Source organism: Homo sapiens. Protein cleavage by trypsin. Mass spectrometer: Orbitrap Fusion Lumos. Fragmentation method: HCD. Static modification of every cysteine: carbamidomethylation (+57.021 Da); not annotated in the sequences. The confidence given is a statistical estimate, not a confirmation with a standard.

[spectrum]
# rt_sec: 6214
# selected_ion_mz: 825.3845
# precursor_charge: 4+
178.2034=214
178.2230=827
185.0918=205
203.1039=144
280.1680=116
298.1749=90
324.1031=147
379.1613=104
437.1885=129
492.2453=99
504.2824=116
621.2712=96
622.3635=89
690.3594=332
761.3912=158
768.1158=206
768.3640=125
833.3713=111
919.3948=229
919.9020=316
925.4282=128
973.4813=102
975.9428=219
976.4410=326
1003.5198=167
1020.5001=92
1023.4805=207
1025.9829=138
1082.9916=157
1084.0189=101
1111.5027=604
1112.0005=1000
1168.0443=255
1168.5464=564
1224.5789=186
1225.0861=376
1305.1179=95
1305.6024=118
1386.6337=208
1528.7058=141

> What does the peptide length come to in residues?
Number of residues: 27.

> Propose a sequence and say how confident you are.
ETPSLYCLLGDVLGDHSCYDK[GG]AWELSR
Chance of being right: 0.99
Alternative assignments: n/a

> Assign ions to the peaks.
504.2824 y4, 690.3594 y5, 761.3912 y6, 1003.5198 y7, 1528.7058 y11, 833.3713 y12^2, 919.3948 y14^2, 975.9428 y15^2, 1082.9916 y17^2, 1111.5027 y18^2, 1168.0443 y19^2, 1224.5789 y20^2, 1023.4805 y25^3, 203.1039 a2, 280.1680 int PSL-H2O, 298.1749 int PSL, 437.1885 int LYC, 621.2712 int PSLYC, 919.9020 y14^2 M+1, 976.4410 y15^2 M+1, 1112.0005 y18^2 M+1, 1168.5464 y19^2 M+1, 1225.0861 y20^2 M+1